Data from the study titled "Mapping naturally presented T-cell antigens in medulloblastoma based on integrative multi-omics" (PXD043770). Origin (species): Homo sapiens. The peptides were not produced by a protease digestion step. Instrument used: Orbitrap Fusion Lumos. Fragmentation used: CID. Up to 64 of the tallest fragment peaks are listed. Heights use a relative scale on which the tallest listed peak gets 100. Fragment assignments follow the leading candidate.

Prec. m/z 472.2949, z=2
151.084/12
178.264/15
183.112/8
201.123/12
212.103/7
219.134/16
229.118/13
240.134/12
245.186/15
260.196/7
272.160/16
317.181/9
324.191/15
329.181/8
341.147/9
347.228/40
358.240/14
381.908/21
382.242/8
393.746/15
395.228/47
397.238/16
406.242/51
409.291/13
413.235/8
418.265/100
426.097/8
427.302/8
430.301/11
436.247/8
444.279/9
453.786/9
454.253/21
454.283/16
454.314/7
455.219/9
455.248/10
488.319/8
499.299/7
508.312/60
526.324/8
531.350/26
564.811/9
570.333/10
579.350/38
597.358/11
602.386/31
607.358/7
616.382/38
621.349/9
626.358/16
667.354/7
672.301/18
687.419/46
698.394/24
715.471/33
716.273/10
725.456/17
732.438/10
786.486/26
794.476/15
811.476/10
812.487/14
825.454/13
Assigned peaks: y2 +SL (219.134); y3 +K (347.228); y4 +A (418.265); y5 +L (531.350); y6 +A (602.386); y7 +I (715.471); y7²⁺ (358.240); b2 +EV (229.118); b4 +IA (413.235); b5 +L (526.324); b6 +A (597.358); b7 +K (725.456); b8 +S (812.487); b3-H2O (324.191); b4-H2O (395.228); b5-H2O (508.312); b6-H2O (579.350); b8-H2O (794.476); a2 (201.123)
Rank 1: EVIALAKSL (confidence 99%)
Mods: none
Theoretical neutral mass: 942.5750 Da
Intensity explained: 45%
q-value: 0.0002
Order not fixed by the main ion series: E1-V2
Likely interfering peptide: ASVAWAVLK, 2+, precursor 472.78. Ions: y2 (260.196); b4 (329.181); y4 (430.301); y5 (616.382); y6 (687.419); y7 (786.486)